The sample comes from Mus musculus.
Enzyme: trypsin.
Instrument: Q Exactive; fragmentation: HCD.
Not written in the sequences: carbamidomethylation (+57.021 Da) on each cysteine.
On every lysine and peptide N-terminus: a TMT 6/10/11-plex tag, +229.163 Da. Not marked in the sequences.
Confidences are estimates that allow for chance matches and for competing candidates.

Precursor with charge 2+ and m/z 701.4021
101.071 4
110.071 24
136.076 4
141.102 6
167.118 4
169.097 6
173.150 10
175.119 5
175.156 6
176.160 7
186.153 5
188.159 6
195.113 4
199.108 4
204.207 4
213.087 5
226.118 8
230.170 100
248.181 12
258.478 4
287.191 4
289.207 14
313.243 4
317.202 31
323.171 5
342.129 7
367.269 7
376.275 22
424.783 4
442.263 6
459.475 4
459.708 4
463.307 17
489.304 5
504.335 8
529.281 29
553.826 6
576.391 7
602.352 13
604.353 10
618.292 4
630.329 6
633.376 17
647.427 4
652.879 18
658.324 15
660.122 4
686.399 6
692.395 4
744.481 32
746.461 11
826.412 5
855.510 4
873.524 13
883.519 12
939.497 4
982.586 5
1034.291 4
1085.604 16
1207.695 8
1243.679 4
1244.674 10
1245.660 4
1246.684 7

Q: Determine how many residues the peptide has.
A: 9 residues in total.

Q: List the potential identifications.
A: SPDEPALSK (99%)

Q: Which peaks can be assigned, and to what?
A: 376.275 y1+; 463.307 y2+; 576.391 y3+; 647.427 y4+; 744.481 y5+; 873.524 y6+; 1085.604 y8+; 317.202 b1+; 529.281 b3+; 658.324 b4+; 826.412 b6+; 939.497 b7+; 855.510 y6-H2O+; 289.207 a1+; 630.329 a4+; 692.395 p-H2O++; 342.129 int. PDE; 230.170 tag ion

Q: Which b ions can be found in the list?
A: b1, b3, b4, b6 and b7.

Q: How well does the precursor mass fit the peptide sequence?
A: Calc. m/z 701.4031, error -1.5 ppm.

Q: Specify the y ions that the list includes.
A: y1, y2, y3, y4, y5, y6 and y8.